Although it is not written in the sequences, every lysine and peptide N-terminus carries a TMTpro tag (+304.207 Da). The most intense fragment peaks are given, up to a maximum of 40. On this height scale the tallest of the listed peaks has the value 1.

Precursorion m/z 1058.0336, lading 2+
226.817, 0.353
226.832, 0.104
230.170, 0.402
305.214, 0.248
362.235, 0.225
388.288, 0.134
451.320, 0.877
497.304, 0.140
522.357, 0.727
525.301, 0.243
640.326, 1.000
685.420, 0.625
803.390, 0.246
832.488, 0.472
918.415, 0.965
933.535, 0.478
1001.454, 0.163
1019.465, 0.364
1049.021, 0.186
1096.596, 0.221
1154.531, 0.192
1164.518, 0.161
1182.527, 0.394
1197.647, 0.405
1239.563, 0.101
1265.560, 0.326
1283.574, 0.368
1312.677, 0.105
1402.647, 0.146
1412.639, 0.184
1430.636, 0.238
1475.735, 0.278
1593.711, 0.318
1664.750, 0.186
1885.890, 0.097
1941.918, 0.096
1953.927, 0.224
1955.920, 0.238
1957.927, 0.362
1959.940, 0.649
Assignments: 451.320 y1 | 522.357 y2 | 685.420 y3 | 832.488 y4 | 933.535 y5 | 1096.596 y6 | 1197.647 y7 | 1312.677 y8 | 1475.735 y9 | 362.235 b1 | 525.301 b2 | 640.326 b3 | 803.390 b4 | 918.415 b5 | 1019.465 b6 | 1182.527 b7 | 1283.574 b8 | 1430.636 b9 | 1593.711 b10 | 1664.750 b11 | 1001.454 b6-H2O | 1164.518 b7-H2O | 1265.560 b8-H2O | 1412.639 b9-H2O | 497.304 a2 | 1154.531 a7 | 1402.647 a9 | 1049.021 precursor-H2O++ | 305.214 cleaved tag
Candidate peptides:
- GYDYDTYTFYAK | 0.99
Elemental formula: C88[13C]14H141N15[15N]4O29 | Theoretical neutral mass: 2114.0494 Da | Mass error: +1.5 ppm | Bonds covered: 11 of 11 | Order not fixed by the main ion series: none

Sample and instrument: Digest: trypsin. The measurements were made on Orbitrap Fusion Lumos.